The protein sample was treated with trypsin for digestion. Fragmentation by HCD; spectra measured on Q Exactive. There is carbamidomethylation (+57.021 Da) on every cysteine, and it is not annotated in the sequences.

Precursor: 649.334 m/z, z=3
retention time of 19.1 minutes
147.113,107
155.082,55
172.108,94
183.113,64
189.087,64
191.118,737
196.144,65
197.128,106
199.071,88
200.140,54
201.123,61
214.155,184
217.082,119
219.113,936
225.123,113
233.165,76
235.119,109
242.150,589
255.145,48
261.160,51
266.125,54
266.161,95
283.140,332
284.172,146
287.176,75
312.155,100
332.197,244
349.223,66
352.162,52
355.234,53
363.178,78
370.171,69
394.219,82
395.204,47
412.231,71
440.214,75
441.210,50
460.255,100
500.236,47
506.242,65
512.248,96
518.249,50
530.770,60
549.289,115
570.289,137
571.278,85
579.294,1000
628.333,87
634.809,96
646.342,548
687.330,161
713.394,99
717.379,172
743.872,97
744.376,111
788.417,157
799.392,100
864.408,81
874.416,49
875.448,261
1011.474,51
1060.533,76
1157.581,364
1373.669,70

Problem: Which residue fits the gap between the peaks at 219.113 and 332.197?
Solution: Between the peaks lies a gap of 113.084, matching leucine or isoleucine (L/I), for which the residue mass is 113.084.

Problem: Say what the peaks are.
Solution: 147.113 y1, 155.082 int PG, 183.113 int IS-H2O, 189.087 int SE-CO, 191.118 a2, 199.071 int SE-H2O, 201.123 int IS, 214.155 int LQ-CO, 217.082 int SE, 219.113 b2, 233.165 int FL-CO, 235.119 int PH, 242.150 int LQ, 261.160 int FL, 266.125 int HQ, 266.161 y2-H2O, 283.140 int PGQ, 284.172 y2, 332.197 b3, 355.234 int LQI, 363.178 int PHQ, 370.171 int PGQS, 394.219 y3-H2O, 395.204 y3-NH3, 412.231 y3, 441.210 int PGQSA, 460.255 b4, 500.236 int PHQH, 512.248 int PGQSAA, 530.770 y10²⁺, 549.289 y4, 570.289 y11-H2O²⁺, 579.294 y11²⁺, 634.809 y12-H2O²⁺, 646.342 y5, 687.330 y13²⁺, 717.379 y6, 743.872 y14²⁺, 744.376 y14²⁺+i, 788.417 y7, 799.392 y15-NH3²⁺, 875.448 y8, 1060.533 y10, 1157.581 y11

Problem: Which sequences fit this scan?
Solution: AFLQISEPGQSAAPHQHK (confidence 99%)

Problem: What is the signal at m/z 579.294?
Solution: Peak at m/z 579.294, assigned y11²⁺: the last 11 residues (PGQSAAPHQHK), charge 2+.

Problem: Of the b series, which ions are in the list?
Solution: b2, b3 and b4.

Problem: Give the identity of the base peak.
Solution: m/z 579.294, ion y11²⁺, the last 11 residues (PGQSAAPHQHK), charge 2+.